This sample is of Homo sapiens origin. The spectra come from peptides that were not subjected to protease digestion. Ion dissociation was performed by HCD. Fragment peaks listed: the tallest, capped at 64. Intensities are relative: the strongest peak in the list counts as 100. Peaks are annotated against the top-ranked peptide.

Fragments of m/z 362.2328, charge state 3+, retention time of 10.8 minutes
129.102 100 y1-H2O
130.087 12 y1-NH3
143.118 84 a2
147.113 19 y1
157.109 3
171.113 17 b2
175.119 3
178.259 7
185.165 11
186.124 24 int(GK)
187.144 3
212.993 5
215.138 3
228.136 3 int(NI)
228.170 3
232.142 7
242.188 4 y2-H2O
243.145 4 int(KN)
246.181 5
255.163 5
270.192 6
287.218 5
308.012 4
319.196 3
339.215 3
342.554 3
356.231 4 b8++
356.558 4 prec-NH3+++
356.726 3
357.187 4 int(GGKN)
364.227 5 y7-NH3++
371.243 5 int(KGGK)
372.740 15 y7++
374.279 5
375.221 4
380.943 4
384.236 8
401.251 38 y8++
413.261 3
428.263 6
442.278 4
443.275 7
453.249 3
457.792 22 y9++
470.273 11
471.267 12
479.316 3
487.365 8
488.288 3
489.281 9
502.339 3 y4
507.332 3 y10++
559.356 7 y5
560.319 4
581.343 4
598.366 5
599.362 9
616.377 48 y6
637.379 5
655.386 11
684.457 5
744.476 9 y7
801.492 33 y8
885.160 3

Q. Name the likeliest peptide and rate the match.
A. AVIGKGGKNIK
Confidence: almost certain

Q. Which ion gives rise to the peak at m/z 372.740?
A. Ion y7++ is the peak at m/z 372.740: the last 7 residues (KGGKNIK), charge 2+.